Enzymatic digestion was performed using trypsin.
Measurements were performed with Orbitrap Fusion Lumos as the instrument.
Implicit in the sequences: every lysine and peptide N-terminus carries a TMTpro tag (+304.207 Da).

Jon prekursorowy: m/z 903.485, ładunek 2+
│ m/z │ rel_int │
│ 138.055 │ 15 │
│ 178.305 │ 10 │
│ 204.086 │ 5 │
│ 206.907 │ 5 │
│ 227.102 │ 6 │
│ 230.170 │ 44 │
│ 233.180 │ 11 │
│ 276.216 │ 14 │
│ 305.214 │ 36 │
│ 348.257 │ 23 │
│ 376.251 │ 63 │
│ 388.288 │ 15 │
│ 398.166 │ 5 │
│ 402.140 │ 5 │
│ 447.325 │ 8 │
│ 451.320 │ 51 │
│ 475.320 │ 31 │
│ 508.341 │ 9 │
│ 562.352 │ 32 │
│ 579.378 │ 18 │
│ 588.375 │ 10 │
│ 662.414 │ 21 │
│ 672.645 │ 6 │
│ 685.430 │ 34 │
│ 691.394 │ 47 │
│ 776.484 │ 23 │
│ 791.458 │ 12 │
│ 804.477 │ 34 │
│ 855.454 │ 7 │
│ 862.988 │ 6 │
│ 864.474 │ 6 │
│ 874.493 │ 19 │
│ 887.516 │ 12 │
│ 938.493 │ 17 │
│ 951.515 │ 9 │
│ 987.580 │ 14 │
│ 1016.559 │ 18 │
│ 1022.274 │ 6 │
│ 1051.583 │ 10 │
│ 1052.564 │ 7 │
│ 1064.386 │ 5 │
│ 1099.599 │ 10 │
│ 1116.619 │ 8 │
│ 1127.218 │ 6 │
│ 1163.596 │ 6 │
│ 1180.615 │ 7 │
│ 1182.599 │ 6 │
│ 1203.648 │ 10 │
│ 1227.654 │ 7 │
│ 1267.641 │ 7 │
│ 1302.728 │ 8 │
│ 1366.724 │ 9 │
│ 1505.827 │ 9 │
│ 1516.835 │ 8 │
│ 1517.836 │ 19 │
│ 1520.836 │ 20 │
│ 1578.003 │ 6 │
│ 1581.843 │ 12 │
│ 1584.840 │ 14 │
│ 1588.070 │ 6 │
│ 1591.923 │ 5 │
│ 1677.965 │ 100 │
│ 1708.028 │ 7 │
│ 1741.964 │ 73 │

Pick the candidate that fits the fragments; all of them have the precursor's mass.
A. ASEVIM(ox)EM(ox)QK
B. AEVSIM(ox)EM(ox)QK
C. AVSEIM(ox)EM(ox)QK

Choice C (AVSEIM(ox)EM(ox)QK).

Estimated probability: 0.99
Peaks accounted for:
y1 451.320
y2 579.378
y4 855.454
b1 376.251
b2 475.320
b3 562.352
b4 691.394
b5 804.477
b6 951.515
y3-CH4SO 662.414
y4-CH4SO 791.458
y5-CH4SO 938.493
y6-CH4SO 1051.583
y7-CH4SO 1180.615
y9-CH4SO 1366.724
b6-CH4SO 887.516
b7-CH4SO 1016.559
b8-CH4SO 1163.596
a1 348.257
a2 447.325
a5 776.484
cleaved tag 305.214